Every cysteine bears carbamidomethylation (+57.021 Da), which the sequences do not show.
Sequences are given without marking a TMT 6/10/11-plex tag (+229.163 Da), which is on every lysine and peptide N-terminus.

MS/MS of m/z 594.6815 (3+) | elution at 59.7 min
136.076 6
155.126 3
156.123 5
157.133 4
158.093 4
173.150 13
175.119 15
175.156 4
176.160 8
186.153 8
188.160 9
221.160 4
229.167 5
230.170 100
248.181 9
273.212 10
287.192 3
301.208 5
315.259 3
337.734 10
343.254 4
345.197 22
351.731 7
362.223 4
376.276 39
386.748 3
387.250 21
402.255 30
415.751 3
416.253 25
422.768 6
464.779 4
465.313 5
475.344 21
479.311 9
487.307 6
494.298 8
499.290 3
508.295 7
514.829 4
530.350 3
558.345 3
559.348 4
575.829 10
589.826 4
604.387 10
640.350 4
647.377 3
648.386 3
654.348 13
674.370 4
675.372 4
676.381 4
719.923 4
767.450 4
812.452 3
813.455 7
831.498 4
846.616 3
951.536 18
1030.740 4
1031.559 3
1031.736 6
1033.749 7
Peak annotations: 376.276 y1; 475.344 y2; 604.387 y3; 767.450 y4; 951.536 y6; 345.197 b1; 351.731 b2^2+; 831.498 b3; 416.253 b3^2+; 464.779 b4^2+; 508.295 b5^2+; 589.826 b6^2+; 654.348 b7^2+; 499.290 b5-H2O^2+; 136.076 imm(Y); 230.170 tag ion
Sequence: DKEPSYEVK
Confidence: high, 99%
Alternatives: none
Monoisotopic mass: 1781.0180 Da
Source protein: ABC transporter domain-containing protein (EHUX00137_LOCUS14760, A0A7S3W9T2)

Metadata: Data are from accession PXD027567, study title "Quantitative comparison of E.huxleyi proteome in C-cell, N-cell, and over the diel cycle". The material is from Emiliania huxleyi. Cleavage enzyme: trypsin. Which instrument and fragmentation? Q Exactive HF and HCD.